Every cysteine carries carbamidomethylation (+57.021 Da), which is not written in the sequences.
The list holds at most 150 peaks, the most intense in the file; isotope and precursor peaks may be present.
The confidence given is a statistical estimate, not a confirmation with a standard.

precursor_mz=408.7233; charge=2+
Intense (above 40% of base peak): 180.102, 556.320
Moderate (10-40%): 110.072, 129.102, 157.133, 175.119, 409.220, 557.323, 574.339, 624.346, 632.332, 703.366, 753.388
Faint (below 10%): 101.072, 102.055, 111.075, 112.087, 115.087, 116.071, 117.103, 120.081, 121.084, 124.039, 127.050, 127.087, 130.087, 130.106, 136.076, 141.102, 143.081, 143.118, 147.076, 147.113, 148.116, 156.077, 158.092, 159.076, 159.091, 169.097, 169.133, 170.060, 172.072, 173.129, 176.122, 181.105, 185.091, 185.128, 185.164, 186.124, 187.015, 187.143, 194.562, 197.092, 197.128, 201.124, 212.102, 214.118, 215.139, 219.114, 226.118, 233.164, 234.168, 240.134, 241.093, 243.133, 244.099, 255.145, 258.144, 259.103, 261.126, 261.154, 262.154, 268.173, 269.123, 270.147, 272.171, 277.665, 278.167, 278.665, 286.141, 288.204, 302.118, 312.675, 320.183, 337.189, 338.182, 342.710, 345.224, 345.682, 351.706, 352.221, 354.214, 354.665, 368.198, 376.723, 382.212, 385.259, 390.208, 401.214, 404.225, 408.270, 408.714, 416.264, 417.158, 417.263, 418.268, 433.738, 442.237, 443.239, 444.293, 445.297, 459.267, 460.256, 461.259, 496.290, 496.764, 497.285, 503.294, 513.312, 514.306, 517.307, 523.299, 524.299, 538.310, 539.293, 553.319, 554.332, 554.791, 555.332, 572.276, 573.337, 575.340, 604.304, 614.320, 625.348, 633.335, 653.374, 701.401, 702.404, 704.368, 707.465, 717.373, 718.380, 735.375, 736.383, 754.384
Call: LM(+15.99)PNGLR, probability 0.99
Mods: oxidation on M2
Elemental formula: C34H61N11O10S
Error: -0.4 ppm
Bonds covered: 5 of 6
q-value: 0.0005
Measured neutral mass: 815.432 Da
Residues the ladder does not order: L1-M2
Ions assigned:
immonium R-NH3 112.087
y1-NH3 158.092
y1 175.119
y1 iso1 176.122
b2-CH4SO 197.128
b2 261.126
internal PNG 269.123
y5-NH3^2 270.147
y5^2 278.665
y2 288.204
y3 345.224
prec-CH4SO^2 376.723
y4-NH3 442.237
y4 459.267
y5-NH3 539.293
y5 556.320
y5 iso1 557.323

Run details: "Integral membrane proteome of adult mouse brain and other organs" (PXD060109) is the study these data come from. The origin of the sample is Mus musculus. Sample conditions: genotype: wild type; material: kidney; extract: integral membrane fraction (carbonate-extracted); time: adult. enzyme=trypsin.